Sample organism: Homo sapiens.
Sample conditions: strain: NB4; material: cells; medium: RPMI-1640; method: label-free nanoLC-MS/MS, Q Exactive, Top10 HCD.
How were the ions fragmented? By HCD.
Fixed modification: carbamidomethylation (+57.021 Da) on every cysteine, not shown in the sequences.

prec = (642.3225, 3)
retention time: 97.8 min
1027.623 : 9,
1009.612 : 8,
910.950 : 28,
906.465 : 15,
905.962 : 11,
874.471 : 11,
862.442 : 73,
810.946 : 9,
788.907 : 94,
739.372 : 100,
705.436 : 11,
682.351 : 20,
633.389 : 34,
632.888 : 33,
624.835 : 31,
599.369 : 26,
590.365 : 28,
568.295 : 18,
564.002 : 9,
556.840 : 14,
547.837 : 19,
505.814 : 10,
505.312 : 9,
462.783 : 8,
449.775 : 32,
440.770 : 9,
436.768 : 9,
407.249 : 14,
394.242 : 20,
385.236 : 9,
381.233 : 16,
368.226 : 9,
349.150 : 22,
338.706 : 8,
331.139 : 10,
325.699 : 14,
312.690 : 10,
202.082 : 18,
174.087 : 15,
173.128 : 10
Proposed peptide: NSFVNDIFERIAGEASR (fairly confident)
Chemical formula: C83H129N25O28
Backbone bonds with an ion: 7 of 16
Order taken from the database: F8-R17
Marked peaks:
- y13(2+), 739.372
- y14(2+), 788.907
- y15(2+), 862.442
- y11(2+), 624.835
- b3, 349.150
- y12(2+), 682.351
- y10(2+), 568.295
- b2, 202.082
- y16(2+) M+1, 906.465
- a2, 174.087
- y16(2+), 905.962
- b3-H2O, 331.139